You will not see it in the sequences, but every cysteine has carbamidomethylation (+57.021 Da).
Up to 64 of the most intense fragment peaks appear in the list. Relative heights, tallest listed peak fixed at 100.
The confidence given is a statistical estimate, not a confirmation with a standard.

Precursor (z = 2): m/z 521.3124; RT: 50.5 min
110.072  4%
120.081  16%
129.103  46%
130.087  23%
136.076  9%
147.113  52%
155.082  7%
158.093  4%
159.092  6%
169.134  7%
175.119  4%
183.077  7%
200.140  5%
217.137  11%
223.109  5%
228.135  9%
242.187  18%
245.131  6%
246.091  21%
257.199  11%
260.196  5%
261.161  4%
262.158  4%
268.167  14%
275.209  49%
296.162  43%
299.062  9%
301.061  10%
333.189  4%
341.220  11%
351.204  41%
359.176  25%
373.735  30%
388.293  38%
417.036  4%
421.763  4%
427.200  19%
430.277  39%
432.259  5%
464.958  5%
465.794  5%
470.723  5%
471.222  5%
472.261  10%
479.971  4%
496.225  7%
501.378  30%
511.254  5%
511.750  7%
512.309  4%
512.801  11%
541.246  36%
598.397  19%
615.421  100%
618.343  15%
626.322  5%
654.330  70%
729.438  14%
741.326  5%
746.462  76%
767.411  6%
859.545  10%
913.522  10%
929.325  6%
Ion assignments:
615.421 → y5
746.462 → y6
654.330 → b6
147.113 → y1
275.209 → y2
129.103 → y1-H2O
296.162 → b3
430.277 → y7++
388.293 → y3
541.246 → b5
373.735 → y6++
501.378 → y4
359.176 → internal LMN
130.087 → y1-NH3
246.091 → internal MN
598.397 → y5-NH3
427.200 → b4
242.187 → internal LK
729.438 → y6-NH3
268.167 → a3
512.801 → precursor-NH3++
217.137 → internal LM-CO
257.199 → y2-H2O
341.220 → internal NIL
472.261 → internal LMNI
859.545 → y7
228.135 → internal NI
183.077 → b2
155.082 → a2
245.131 → internal LM
767.411 → b7
200.140 → internal NI-CO
465.794 → y8++
512.309 → precursor-H2O++
421.763 → y7-NH3++
Candidate sequences:
- [-17.0265]-QALMNILKK (confidence 99%)
Monoisotopic mass: 1040.6052 Da | Error: +4.8 ppm | Organism: Homo sapiens | Measured neutral mass: 1040.610 Da

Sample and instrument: Sample species: Homo sapiens. The peptides result from digestion with trypsin. Precursors were fragmented using HCD.